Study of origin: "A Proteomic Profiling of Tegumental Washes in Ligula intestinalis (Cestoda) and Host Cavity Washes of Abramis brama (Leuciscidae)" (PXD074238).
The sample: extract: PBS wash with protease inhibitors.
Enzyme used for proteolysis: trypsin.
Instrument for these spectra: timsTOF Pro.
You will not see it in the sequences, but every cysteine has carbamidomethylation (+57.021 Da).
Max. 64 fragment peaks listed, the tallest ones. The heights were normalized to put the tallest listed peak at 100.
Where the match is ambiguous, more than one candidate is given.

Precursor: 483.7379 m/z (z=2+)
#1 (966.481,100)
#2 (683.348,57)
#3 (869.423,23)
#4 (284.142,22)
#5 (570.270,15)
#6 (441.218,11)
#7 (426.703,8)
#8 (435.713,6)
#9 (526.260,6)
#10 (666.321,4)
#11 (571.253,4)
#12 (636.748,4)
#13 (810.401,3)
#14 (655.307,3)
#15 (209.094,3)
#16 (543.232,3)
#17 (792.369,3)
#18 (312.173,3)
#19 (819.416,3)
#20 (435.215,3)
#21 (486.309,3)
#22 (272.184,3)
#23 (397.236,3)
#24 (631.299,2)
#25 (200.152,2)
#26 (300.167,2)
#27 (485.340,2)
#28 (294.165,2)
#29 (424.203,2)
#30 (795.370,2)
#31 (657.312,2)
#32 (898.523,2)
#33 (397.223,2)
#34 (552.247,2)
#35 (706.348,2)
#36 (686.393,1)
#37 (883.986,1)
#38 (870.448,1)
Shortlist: {"PWLEEHR": "near certain, 99%"}
Modifications: none
Elemental formula: C44H63N13O12
Theoretical neutral mass: 965.4719 Da
Precursor mass error: -11.0 ppm
Share of listed intensity explained: 82%
Neutral mass: 965.461 Da
Peaks accounted for: 284.142 = b2 | 294.165 = y2-H2O | 312.173 = y2 | 397.223 = b3 | 426.703 = y6-NH3^2 | 435.215 = y6^2 | 441.218 = y3 | 526.260 = b4 | 552.247 = y4-H2O | 570.270 = y4 | 655.307 = b5 | 666.321 = y5-NH3 | 683.348 = y5 | 792.369 = b6 | 869.423 = y6 | 966.481 = precursor